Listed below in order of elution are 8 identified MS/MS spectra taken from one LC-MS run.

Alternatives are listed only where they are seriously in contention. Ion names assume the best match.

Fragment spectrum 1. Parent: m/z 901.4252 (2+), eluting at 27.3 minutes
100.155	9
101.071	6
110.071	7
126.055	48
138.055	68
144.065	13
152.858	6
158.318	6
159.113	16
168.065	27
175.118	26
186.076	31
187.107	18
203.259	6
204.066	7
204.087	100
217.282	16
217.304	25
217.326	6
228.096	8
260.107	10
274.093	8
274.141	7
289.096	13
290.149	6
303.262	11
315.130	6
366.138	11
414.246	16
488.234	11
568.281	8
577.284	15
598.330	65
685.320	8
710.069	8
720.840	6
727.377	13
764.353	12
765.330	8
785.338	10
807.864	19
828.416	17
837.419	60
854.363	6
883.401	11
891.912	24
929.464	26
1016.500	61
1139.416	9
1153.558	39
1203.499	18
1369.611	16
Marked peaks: y1 = 175.118, y4 = 414.246, y6 = 598.330, y7 = 727.377, y8 = 828.416, y9 = 929.464, y10 = 1016.500, y11 = 1153.558, y11(2+) = 577.284, y13 = 1369.611, y13(2+) = 685.320, y14(2+) = 720.840, y15(2+) = 764.353, y16(2+) = 807.864, b2 = 187.107, b3 = 274.141, b8 = 785.338, b12 = 1203.499, y11-18(2+) = 568.281, b9-18 = 854.363, a2 = 159.113, precursor-18(2+) = 891.912, H immonium = 110.071
What it could be:
1) SVSSASEHSTTEPSPAAR at M+1, probability 99%
Theoretical neutral mass: 1799.8286 Da
Backbone bonds with an ion: 12 of 17
Source protein: Proline-rich protein 36 (PRR36, Q9H6K5)
Precursor neutral mass: 1800.836 Da (M+1 peak)

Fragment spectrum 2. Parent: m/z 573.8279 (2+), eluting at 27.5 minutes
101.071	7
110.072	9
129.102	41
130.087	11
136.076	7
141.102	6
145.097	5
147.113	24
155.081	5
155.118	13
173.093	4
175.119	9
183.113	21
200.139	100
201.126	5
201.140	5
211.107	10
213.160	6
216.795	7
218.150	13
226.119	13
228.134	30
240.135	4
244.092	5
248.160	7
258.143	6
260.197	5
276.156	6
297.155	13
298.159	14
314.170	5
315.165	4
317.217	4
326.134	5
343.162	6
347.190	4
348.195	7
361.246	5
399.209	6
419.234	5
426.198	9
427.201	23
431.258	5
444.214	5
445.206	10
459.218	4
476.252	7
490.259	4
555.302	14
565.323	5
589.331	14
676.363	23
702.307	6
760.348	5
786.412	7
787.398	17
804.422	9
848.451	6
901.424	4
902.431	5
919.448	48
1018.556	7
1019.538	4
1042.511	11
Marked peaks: y1 = 147.113, y5 = 490.259, y6 = 589.331, y9 = 848.451, y11 = 1018.556, y1-18 = 129.102, y1-17 = 130.087, y2-17 = 258.143, y3-17 = 315.165, Q immonium = 101.071
What it could be:
1) KGLSATVTGGQK, probability 90%
Theoretical neutral mass: 1145.6404 Da
Backbone bonds with an ion: 5 of 11
Source protein: Myelin proteolipid protein (PLP1, P60201)
Precursor neutral mass: 1145.641 Da

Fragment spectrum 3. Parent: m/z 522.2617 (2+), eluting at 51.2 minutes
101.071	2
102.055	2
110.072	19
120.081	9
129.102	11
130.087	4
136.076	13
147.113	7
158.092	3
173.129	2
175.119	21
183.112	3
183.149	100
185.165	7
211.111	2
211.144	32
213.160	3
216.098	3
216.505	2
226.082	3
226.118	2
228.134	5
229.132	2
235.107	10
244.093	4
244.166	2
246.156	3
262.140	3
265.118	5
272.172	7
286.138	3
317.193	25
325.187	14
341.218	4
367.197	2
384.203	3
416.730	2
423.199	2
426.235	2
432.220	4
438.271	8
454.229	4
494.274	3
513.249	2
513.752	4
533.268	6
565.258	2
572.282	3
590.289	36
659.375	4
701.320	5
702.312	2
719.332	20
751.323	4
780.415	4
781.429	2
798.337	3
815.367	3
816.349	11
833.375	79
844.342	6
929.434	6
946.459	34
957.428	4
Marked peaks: y1 = 175.119, y2 = 246.156, y3 = 317.193, y4 = 432.220, y5 = 533.268, y6 = 590.289, y7 = 719.332, y8 = 833.375, y9 = 946.459, b2 = 211.144, b3 = 325.187, b4 = 454.229, y1-17 = 158.092, y2-17 = 229.132, y6-18 = 572.282, y7-18 = 701.320, y8-18 = 815.367, y8-17 = 816.349, y9-17 = 929.434, a2 = 183.149, a4 = 426.235, precursor-18(2+) = 513.249, internal-NE-28 = 216.098, internal-NE-18 = 226.082, internal-LN = 228.134, internal-NE = 244.093, E immonium = 102.055
What it could be:
1) PLNEGTDAAR, probability 99%
Theoretical neutral mass: 1042.5043 Da
Backbone bonds with an ion: 9 of 9
Source protein: Synaptogyrin-1 (SYNGR1, O43759)
Precursor neutral mass: 1042.509 Da

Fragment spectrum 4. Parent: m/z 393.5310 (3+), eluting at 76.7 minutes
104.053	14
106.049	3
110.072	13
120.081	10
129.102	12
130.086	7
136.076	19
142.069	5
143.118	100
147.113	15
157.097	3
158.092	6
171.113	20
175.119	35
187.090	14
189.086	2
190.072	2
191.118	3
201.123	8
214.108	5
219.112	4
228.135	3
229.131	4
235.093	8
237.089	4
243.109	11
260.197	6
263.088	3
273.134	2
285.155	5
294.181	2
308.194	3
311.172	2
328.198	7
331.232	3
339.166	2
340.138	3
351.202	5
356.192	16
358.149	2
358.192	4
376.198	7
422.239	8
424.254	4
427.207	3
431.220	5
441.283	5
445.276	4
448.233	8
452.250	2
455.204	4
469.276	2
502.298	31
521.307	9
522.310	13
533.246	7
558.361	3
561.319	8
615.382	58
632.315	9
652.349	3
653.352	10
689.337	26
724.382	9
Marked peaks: y1 = 175.119, y3 = 448.233, y4 = 561.319, y5 = 724.382, y6(2+) = 431.220, b4 = 455.204, y1-17 = 158.092, a4 = 427.207, H immonium = 110.072, Y immonium = 136.076
What it could be:
1) PGYHYIC(cam)LR, probability 85%
Theoretical neutral mass: 1177.5702 Da
Backbone bonds with an ion: 5 of 8
Source protein: 1-phosphatidylinositol 4,5-bisphosphate phosphodiesterase beta-1 (PLCB1, Q9NQ66)
Precursor neutral mass: 1177.571 Da

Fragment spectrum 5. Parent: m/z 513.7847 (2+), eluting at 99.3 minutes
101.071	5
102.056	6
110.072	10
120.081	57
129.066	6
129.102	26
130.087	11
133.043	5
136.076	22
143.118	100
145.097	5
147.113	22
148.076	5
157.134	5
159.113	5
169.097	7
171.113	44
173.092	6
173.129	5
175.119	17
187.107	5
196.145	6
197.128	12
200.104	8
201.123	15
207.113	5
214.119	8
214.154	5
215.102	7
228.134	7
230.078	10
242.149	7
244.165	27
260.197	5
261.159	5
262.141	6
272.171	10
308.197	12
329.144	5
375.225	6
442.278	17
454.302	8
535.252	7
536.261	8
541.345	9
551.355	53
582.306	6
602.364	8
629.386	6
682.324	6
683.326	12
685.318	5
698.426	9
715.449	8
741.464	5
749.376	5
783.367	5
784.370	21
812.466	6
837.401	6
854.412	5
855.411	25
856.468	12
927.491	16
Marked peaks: y1 = 147.113, y2 = 244.165, y4 = 454.302, y5 = 551.355, y6 = 698.426, y7 = 812.466, y8 = 927.491, b2 = 215.102, b3 = 329.144, y1-18 = 129.102, y1-17 = 130.087, a2 = 187.107, internal-PPL = 308.197, F immonium = 120.081
What it could be:
1) VN(deam)NFPPLPK, probability 98%
Theoretical neutral mass: 1025.5546 Da
Backbone bonds with an ion: 7 of 8
Source protein: Secretory carrier-associated membrane protein 5 (SCAMP5, Q8TAC9)
Precursor neutral mass: 1025.555 Da

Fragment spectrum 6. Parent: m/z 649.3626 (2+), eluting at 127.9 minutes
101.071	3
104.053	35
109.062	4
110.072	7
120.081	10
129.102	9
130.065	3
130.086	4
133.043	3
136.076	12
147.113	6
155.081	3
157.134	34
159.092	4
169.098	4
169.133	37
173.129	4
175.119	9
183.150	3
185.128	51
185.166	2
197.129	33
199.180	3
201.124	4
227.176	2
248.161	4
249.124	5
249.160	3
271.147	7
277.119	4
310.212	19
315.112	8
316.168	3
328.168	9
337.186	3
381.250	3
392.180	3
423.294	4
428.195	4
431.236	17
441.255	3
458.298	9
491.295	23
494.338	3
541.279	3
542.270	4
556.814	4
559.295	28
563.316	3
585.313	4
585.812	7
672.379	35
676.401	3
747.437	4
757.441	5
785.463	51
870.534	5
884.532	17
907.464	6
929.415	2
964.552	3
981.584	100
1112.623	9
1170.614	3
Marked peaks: y1 = 147.113, y2 = 248.161, y4 = 458.298, y7 = 757.441, y8 = 870.534, b2 = 155.081, b3 = 315.112, b4 = 428.195, b5 = 541.279, y1-18 = 129.102, y1-17 = 130.086, y10-18(2+) = 563.316, C(cam) immonium = 133.043
What it could be:
1) PGC(cam)IIALDPITK, probability 85%
Theoretical neutral mass: 1296.7112 Da
Backbone bonds with an ion: 7 of 11
Source protein: DmX-like protein 1 (DMXL1, Q9Y485)
Precursor neutral mass: 1296.711 Da

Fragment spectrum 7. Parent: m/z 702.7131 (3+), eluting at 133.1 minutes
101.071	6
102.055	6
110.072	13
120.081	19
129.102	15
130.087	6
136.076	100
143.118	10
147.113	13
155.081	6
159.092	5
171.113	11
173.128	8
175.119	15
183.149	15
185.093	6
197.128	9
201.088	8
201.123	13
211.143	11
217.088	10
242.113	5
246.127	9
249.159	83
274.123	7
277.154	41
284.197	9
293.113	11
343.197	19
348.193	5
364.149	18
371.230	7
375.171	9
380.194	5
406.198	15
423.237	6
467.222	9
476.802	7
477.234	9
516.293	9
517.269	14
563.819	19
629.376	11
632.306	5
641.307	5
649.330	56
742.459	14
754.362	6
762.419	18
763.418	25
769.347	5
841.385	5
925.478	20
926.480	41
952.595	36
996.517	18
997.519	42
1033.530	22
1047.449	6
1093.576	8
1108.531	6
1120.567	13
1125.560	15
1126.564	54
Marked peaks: y1 = 175.119, y4 = 516.293, y5 = 629.376, y6 = 742.459, y8 = 952.595, y8(2+) = 476.802, b2 = 274.123, b3 = 375.171, b7 = 754.362, b8 = 841.385, a2 = 246.127, Q immonium = 101.071
What it could be:
1) C(cam)LTPPGQSPGSAPIIININR at M+1, probability 90%
Theoretical neutral mass: 2104.1099 Da
Backbone bonds with an ion: 9 of 19
Source protein: Plexin-A1 (PLXNA1, Q9UIW2)
Precursor neutral mass: 2105.117 Da (M+1 peak)

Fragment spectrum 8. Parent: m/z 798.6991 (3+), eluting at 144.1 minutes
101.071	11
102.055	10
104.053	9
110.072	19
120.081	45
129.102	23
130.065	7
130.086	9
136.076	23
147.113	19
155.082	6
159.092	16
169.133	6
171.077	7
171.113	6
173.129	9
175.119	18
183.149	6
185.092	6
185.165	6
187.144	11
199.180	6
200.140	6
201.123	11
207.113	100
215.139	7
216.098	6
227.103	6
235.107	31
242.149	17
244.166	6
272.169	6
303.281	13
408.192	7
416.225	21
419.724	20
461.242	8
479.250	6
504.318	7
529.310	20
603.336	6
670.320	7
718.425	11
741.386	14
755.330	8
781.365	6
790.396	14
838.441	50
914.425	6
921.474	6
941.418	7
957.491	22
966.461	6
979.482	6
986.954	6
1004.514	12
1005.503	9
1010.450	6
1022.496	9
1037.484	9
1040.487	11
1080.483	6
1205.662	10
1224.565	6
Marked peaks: y1 = 175.119, y4 = 416.225, y5 = 529.310, y7 = 741.386, y8 = 838.441, y8(2+) = 419.724, y16(2+) = 914.425, y20(2+) = 1080.483, b2 = 235.107, y9-98 = 921.474, y9-98(2+) = 461.242, a2 = 207.113, internal-PG = 155.082, internal-LG = 171.113, internal-VT-28 = 173.129, internal-VT = 201.123, H immonium = 110.072, F immonium = 120.081, W immonium = 159.092
What it could be:
1) SFSTGSDLGHWVTT(ph)PPDIPGSR, probability 85%
Theoretical neutral mass: 2393.0689 Da
Backbone bonds with an ion: 7 of 21
Source protein: Mitochondrial outer membrane protein SLC25A46 (SLC25A46, Q96AG3)
Precursor neutral mass: 2393.075 Da

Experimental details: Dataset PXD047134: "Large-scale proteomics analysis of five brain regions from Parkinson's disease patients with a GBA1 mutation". The sample originates from Homo sapiens. Recorded for this sample: material: brain tissue; clinical group: idiopathic Parkinson's disease. The peptides result from digestion with trypsin. Fragmentation was carried out by HCD, with Q Exactive HF as the instrument.